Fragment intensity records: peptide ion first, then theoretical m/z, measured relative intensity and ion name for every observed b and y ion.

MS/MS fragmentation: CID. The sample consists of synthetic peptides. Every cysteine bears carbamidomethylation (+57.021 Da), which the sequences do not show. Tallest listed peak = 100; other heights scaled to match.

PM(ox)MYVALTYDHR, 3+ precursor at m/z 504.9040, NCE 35
156.59|23 "y(2)^2"
175.12|7 "y(1)"
214.11|1 "y(3)^2"
245.10|16 "b(2)"
295.64|19 "y(4)^2"
312.18|60 "y(2)"
346.16|51 "y(5)^2"
376.14|9 "b(3)"
402.70|45 "y(6)^2"
427.20|66 "y(3)"
438.22|20 "y(7)^2"
487.76|20 "y(8)^2"
539.20|10 "b(4)"
569.29|5 "y(9)^2"
590.27|80 "y(4)"
634.81|44 "y(10)^2"
638.27|41 "b(5)"
669.80|9 "b(11)^2"
691.32|89 "y(5)"
708.33|24 "y(11)^2"
709.30|100 "b(6)"
804.40|15 "y(6)"
822.39|33 "b(7)"
875.44|5 "y(7)"
923.44|6 "b(8)"
1201.53|5 "b(10)"

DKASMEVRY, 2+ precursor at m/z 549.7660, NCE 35
182.08|9 "y(1)"
244.13|15 "b(2)"
283.65|2 "y(4)^2"
315.17|16 "b(3)"
338.18|8 "y(2)"
402.20|8 "b(4)"
428.21|2 "y(7)^2"
437.25|31 "y(3)"
459.23|46 "b(8)^2"
492.25|62 "y(8)^2"
533.24|8 "b(5)"
566.29|18 "y(4)"
662.28|10 "b(6)"
697.33|23 "y(5)"
761.35|5 "b(7)"
784.37|81 "y(6)"
855.40|100 "y(7)"
917.45|6 "b(8)"

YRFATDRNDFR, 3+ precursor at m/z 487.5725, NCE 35
322.19|43 "y(2)"
354.18|4 "y(5)^2"
455.73|1 "b(7)^2"
570.27|100 "b(9)^2"
643.80|1 "b(10)^2"
754.35|4 "b(6)"

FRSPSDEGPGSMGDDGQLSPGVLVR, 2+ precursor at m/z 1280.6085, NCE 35
391.21|1 "b(3)"
543.36|1 "y(5)"
575.29|1 "b(5)"
640.41|6 "y(6)"
690.32|60 "b(6)"
727.45|4 "y(7)"
819.36|15 "b(7)"
840.53|2 "y(8)"
876.38|2 "b(8)"
968.59|1 "y(9)"
1009.43|3 "b(20)^2"
1025.61|100 "y(10)"
1030.46|2 "b(10)"
1117.49|1 "b(11)"
1140.64|41 "y(11)"
1144.02|4 "b(23)^2"
1248.53|5 "b(12)"
1255.66|3 "y(12)"
1312.69|4 "y(13)"
1420.58|27 "b(14)"
1443.73|1 "y(14)"
1530.76|2 "y(15)"
1535.61|40 "b(15)"
1587.78|1 "y(16)"
1684.83|1 "y(17)"
1741.85|6 "y(18)"
1870.90|15 "y(19)"

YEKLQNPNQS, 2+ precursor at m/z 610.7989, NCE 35
234.11|5 "y(2)"
293.11|16 "b(2)"
348.15|4 "y(3)"
421.21|9 "b(3)"
437.23|2 "b(7)^2"
445.20|92 "y(4)"
494.25|6 "b(8)^2"
529.27|2 "y(9)^2"
534.29|14 "b(4)"
558.28|54 "b(9)^2"
559.25|100 "y(5)"
662.35|77 "b(5)"
687.31|9 "y(6)"
776.39|92 "b(6)"
800.39|15 "y(7)"
873.45|3 "b(7)"
928.48|33 "y(8)"
987.49|11 "b(8)"
1057.53|1 "y(9)"

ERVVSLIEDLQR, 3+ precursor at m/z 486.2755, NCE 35
143.58|2 "b(2)^2"
175.12|20 "y(1)"
242.65|6 "b(4)^2"
266.15|3 "y(4)^2"
286.15|4 "b(2)"
303.18|23 "y(2)"
330.67|16 "y(5)^2"
342.71|20 "b(6)^2"
385.22|37 "b(3)"
387.21|34 "y(6)^2"
399.25|98 "b(7)^2"
416.26|16 "y(3)"
443.75|11 "y(7)^2"
463.77|70 "b(8)^2"
521.28|26 "b(9)^2"
531.29|51 "y(4)"
536.80|2 "y(9)^2"
571.32|9 "b(5)"
577.82|14 "b(10)^2"
586.34|3 "y(10)^2"
641.85|40 "b(11)^2"
660.33|100 "y(5)"
664.39|4 "y(11)^2"
684.40|47 "b(6)"
773.42|14 "y(6)"
797.49|22 "b(7)"
926.53|2 "b(8)"

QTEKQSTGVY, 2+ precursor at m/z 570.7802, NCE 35
182.08|22 "y(1)"
230.11|3 "b(2)"
281.15|4 "y(2)"
338.17|5 "y(3)"
359.16|2 "b(3)"
430.71|4 "b(8)^2"
439.22|7 "y(4)"
456.23|1 "y(8)^2"
480.24|100 "b(9)^2"
487.25|1 "b(4)"
526.25|4 "y(5)"
615.31|1 "b(5)"
654.31|4 "y(6)"
702.34|3 "b(6)"
782.40|5 "y(7)"
803.39|5 "b(7)"
860.41|8 "b(8)"
911.45|7 "y(8)"
959.48|11 "b(9)"

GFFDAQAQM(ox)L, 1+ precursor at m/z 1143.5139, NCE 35
407.20|11 "y(3)"
467.19|2 "b(4)"
478.23|7 "y(4)"
538.23|3 "b(5)"
666.29|12 "b(6)"
737.33|30 "b(7)"
865.38|59 "b(8)"
939.42|2 "y(8)"
1012.42|100 "b(9)"
1086.49|4 "y(9)"

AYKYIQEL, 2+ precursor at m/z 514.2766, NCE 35
235.11|30 "b(2)"
261.14|24 "y(2)"
363.20|29 "b(3)"
384.21|7 "b(6)^2"
389.20|59 "y(3)"
448.73|90 "b(7)^2"
478.76|5 "y(7)^2"
502.29|13 "y(4)"
526.27|17 "b(4)"
639.35|93 "b(5)"
665.35|77 "y(5)"
767.41|100 "b(6)"
793.45|96 "y(6)"
896.45|81 "b(7)"
956.51|3 "y(7)"